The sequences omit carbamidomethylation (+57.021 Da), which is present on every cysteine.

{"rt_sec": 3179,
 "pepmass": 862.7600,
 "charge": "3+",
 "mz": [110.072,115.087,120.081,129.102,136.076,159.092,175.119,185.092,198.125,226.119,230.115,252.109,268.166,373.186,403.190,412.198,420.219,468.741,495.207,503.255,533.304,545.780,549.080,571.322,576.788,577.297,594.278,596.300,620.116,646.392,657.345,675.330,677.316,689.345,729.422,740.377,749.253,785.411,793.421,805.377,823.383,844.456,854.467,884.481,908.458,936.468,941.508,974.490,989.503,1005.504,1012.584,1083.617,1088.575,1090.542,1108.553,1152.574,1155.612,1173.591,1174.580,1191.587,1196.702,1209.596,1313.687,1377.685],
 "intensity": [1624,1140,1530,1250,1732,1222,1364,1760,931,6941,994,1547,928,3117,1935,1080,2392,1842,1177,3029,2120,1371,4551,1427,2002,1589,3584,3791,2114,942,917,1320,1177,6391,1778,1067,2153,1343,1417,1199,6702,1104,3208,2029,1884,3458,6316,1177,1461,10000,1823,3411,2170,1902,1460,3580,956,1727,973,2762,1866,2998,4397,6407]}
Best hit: HNGWVTQIATTPQFPDM[Oxidation]ILSASR
Assignment confidence: almost certain, 99%
Could also be: none close
Modified residues: oxidation on M17
Formula: C114H176N32O35S
Monoisotopic mass: 2585.2697 Da
Intensity explained: 74%
Order taken from the database: H1-N2, G3-W4, T6-Q7, A9-T10, P12-Q13, S20-S22
Fragment assignments:
y1	175.119
y4	420.219
y5	533.304
y6	646.392
y7	793.421
y8	908.458
y9	1005.504
y9++	503.255
y10	1152.574
y10++	576.788
y12	1377.685
y12++	689.345
b2	252.109
b4	495.207
b5	594.278
b7	823.383
b7++	412.198
b8	936.468
b8++	468.741
b10	1108.553
b11	1209.596
y4-NH3	403.190
y7-CH4SO	729.422
y8-CH4SO	844.456
y9-CH4SO	941.508
y10-CH4SO	1088.575
y12-CH4SO	1313.687
y12-CH4SO++	657.345
b6-H2O	677.316
b7-H2O	805.377
b9-H2O	989.503
b10-H2O	1090.542
b10-H2O++	545.780
b11-H2O	1191.587
b11-H2O++	596.300
PQ-CO internal	198.125
PQ internal	226.119
TQ internal	230.115
PQF internal	373.186
imm. H	110.072
imm. F	120.081
imm. W	159.092

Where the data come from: Sample species: Homo sapiens. The method of fragmentation was HCD.